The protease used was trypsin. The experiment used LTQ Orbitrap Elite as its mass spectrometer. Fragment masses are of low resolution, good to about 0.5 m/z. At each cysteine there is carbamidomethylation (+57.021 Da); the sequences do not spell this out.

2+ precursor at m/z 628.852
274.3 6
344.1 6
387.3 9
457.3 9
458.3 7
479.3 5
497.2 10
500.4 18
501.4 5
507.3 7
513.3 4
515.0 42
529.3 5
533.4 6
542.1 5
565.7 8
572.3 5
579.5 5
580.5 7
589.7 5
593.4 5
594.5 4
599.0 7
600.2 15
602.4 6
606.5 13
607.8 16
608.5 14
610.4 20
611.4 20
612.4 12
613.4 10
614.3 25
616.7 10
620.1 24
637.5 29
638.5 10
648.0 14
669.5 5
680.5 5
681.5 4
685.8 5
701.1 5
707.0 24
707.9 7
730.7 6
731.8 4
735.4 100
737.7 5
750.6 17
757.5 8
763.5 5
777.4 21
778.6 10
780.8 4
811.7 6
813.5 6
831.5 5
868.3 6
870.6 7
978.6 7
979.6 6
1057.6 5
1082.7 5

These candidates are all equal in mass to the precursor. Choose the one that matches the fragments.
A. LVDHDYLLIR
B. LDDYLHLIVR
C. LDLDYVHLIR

B, LDDYLHLIVR. Matched b and y ions stand at 4 for A, 15 for B and 8 for C.

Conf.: confident
Fragment annotation:
515.0	y8(2+)
637.5	y5
620.1	precursor-H2O(2+)
500.4	y4
750.6	y6
638.5	y5 M+1
457.3	y7(2+)
387.3	y3
757.5	b6
870.6	b7
507.3	b4
274.3	y2
344.1	b3
602.4	b5-H2O
1082.7	b9
501.4	y4 M+1
479.3	a4